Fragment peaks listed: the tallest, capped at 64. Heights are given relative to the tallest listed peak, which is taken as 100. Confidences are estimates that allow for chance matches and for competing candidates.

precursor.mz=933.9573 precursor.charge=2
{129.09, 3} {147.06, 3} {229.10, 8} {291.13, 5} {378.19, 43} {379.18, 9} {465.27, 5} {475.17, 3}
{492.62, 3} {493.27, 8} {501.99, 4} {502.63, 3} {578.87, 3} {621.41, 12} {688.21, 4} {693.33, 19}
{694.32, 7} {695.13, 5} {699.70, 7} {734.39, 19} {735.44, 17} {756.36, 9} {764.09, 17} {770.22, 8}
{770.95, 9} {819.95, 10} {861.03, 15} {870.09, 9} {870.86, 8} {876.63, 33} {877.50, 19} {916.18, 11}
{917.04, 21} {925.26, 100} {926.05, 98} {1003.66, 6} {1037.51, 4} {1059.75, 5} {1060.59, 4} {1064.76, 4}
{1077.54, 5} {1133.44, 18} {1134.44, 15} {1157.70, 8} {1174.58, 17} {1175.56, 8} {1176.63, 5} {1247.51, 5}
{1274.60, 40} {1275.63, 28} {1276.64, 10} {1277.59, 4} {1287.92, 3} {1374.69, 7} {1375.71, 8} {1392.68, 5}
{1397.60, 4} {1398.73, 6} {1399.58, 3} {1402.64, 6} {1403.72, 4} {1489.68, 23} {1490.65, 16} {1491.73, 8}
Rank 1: DLVHRLPGGNN(+0.98)SNNSGSK [possible]; alternatively DLVHRLPGGNNSNN(+0.98)SGSK [possible]; alternatively DLVHRLPGGN(+0.98)NSNNSGSK [unlikely]
Protein match: Catenin delta-2 (Ctnnd2, O35927); Protein positions: 958-975; Neutral mass: 1865.900 Da
Peak annotations (best match): 129.09 (y1-H2O), 147.06 (y1), 229.10 (b2), 291.13 (y3), 378.19 (y4), 379.18 (y4 13C), 465.27 (b4), 475.17 (y5-NH3), 621.41 (b5), 693.33 (y7), 694.32 (y7 13C), 734.39 (b6), 770.22 (y15^2+), 819.95 (y16^2+), 861.03 (b17^2+), 876.63 (y17^2+), 925.26 (precursor-H2O^2+), 1059.75 (b10), 1060.59 (b10 13C), 1133.44 (y12), 1134.44 (y12 13C), 1174.58 (b11), 1175.56 (b11 13C), 1375.71 (b13), 1402.64 (y14), 1403.72 (y14 13C), 1489.68 (b14), 1490.65 (b14 13C)

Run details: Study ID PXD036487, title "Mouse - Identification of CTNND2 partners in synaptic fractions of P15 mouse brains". Species of origin: Mus musculus. The study seeks binding partners of the synaptic protein CTNND2 (delta-catenin) in developing synapses. Synaptic membrane fractions from postnatal day 15 mouse brains were immunoprecipitated with an anti-CTNND2 antibody or control rabbit IgG, and the bound proteins were identified by LC-MS/MS. Protein cleavage by trypsin. Acquired on Orbitrap Fusion with HCD. Fragments were measured at unit resolution, so match them within 0.5 m/z.